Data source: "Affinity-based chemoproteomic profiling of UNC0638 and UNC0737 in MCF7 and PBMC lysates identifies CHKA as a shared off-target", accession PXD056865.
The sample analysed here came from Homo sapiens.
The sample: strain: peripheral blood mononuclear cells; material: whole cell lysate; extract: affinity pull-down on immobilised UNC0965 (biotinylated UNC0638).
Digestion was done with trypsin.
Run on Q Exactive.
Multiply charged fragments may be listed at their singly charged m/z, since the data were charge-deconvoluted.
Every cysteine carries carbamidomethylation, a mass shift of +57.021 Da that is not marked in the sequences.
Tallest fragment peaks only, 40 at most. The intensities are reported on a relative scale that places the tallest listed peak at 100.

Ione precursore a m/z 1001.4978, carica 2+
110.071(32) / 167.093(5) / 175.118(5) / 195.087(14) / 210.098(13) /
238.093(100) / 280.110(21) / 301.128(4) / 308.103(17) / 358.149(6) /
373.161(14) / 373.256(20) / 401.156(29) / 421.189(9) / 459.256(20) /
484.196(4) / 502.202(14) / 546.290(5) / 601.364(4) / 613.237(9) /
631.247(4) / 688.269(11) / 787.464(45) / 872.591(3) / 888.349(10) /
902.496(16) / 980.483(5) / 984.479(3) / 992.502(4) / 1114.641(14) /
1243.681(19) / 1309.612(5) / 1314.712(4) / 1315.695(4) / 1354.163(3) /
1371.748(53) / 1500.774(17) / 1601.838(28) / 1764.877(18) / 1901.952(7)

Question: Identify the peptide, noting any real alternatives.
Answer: [+43.0058]-GHYTEGAELVDSVLDVVR (90%)

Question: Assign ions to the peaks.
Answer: [(110.071, "imm H"), (175.118, "y1"), (210.098, "a2"), (238.093, "b2"), (301.128, "int HY"), (373.161, "a3"), (373.256, "y3"), (401.156, "b3"), (484.196, "b4-H2O"), (502.202, "b4"), (601.364, "y5"), (613.237, "b5-H2O"), (631.247, "b5"), (688.269, "b6"), (787.464, "y7"), (888.349, "b8"), (902.496, "y8"), (992.502, "parent-H2O++"), (1114.641, "y10"), (1243.681, "y11"), (1314.712, "y12"), (1371.748, "y13"), (1500.774, "y14"), (1601.838, "y15"), (1764.877, "y16"), (1901.952, "y17")]

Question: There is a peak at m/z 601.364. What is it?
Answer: The signal at m/z 601.364 corresponds to y5, namely the last 5 residues (LDVVR), charge 1+.

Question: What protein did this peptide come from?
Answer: Tubulin beta-3 chain (TUBB3, Q13509), residues 104 to 121; the same sequence is also encoded elsewhere (other genes: 4).

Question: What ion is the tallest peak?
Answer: The m/z 238.093 peak is b2, meaning the first 2 residues (GH), charge 1+.

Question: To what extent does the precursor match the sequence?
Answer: Expected m/z 1001.4974; deviation +0.4 ppm.